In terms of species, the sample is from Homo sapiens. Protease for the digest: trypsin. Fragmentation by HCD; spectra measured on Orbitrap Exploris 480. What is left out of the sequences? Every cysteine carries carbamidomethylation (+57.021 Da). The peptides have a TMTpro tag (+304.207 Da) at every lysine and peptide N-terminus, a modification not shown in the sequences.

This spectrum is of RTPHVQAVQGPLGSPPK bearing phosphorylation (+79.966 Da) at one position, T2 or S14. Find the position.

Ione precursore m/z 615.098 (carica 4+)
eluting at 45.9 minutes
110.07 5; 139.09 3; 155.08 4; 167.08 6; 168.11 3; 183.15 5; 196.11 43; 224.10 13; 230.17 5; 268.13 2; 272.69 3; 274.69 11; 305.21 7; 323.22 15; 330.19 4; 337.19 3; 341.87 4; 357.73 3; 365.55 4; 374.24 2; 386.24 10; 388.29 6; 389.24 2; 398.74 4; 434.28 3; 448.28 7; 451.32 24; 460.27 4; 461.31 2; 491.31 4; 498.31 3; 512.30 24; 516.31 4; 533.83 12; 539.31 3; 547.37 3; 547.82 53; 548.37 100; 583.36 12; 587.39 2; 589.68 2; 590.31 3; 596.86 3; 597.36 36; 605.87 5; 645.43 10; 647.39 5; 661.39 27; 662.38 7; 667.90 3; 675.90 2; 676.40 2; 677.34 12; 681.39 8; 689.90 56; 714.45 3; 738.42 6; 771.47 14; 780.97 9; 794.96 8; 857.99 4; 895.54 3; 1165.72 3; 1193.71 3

The location is S14: RTPHVQAVQGPLGS[+79.9663]PPK. b(7)++ at 547.82, b(8)++ at 597.36 and b(10)++ at 689.90 will fit S14 but will not fit T2.

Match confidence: 0.99
Annotation:
110.07,imm(H)
155.08,GP internal
274.69,y(2)++
305.21,tag ion
323.22,y(3)++
341.87,b(6)+++
357.73,y(4)-H3PO4++
365.55,b(7)+++
386.24,y(5)-H3PO4++
398.74,b(4)++
448.28,b(5)++
451.32,y(1)
460.27,b(10)+++
461.31,b(1)
491.31,y(7)-H3PO4++
512.30,b(6)++
539.31,b(7)-NH3++
547.82,b(7)++
548.37,y(2)
597.36,b(8)++
645.43,y(3)
661.39,b(9)++
681.39,b(10)-NH3++
689.90,b(10)++
714.45,y(4)-H3PO4
738.42,b(11)++
771.47,y(5)-H3PO4
794.96,b(12)++
857.99,b(14)-H3PO4++
895.54,b(5)
1193.71,b(8)